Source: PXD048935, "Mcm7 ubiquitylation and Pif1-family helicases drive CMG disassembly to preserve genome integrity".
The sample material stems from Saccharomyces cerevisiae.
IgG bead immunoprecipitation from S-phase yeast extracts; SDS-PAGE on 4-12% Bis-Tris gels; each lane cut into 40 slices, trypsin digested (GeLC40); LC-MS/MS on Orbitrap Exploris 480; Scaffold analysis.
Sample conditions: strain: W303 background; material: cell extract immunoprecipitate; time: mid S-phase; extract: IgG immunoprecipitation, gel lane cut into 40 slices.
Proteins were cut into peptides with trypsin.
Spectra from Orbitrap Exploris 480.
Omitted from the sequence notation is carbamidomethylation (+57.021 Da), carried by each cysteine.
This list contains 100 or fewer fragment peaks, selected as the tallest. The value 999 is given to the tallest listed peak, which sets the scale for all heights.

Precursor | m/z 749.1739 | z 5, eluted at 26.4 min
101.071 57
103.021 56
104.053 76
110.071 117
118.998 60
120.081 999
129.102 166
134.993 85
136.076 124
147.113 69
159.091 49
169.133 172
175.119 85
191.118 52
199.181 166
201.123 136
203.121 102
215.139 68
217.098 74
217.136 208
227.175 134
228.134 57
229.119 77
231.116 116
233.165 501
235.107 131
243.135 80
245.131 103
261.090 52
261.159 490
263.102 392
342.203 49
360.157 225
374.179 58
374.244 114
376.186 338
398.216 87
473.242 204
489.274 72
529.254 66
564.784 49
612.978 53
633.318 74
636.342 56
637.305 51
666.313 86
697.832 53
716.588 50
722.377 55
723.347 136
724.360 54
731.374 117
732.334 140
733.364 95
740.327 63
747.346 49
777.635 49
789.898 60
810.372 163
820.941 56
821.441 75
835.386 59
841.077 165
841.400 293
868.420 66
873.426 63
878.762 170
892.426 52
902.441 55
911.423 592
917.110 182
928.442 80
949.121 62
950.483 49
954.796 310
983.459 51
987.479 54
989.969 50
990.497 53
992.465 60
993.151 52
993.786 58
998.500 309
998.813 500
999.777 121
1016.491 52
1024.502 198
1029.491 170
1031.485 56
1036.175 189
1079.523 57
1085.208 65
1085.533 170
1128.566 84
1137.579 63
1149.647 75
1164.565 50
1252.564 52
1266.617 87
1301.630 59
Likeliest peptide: FDILFLMLDIPSRDDDEKLAEHVTYVHMHNK (0.99)
Molecular formula: C168H257N43O50S2
Monoisotopic mass: 3740.8331 Da
Matched intensity: 59%
Bonds covered: 21 of 30
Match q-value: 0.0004
Organism: Saccharomyces cerevisiae
Neutral mass: 3740.833 Da
Stretches of unproven order: F1-D2, L6-M7, P11-K18
Marked peaks: 147.113: y1, 261.159: y2, 398.216: y3, 529.254: y4, 666.313: y5, 928.442: y7, 1029.491: y8, 1128.566: y9, 564.784: y9++, 633.318: y10++, 697.832: y11++, 733.364: y12++, 789.898: y13++, 841.077: y21+++, 878.762: y22+++, 917.110: y23+++, 954.796: y24+++, 1036.175: y26+++, 1085.208: y27+++, 263.102: b2, 376.186: b3, 489.274: b4, 636.342: b5, 993.151: b25+++, 129.102: y1-H2O, 911.423: y7-NH3, 724.360: y12-H2O++, 1024.502: y17-H2O++, 1252.564: y21-NH3++, 235.107: a2, 199.181: IL-CO internal, 201.123: VT internal, 217.136: LM-CO internal, 227.175: IL internal, 229.119: DI internal, 245.131: LM internal, 342.203: DIL internal, 360.157: MLD internal, 374.244: ILF internal, 473.242: LMLD internal, 104.053: immonium M, 110.071: immonium H, 120.081: immonium F, 136.076: immonium Y, 1085.533: y27+++ iso1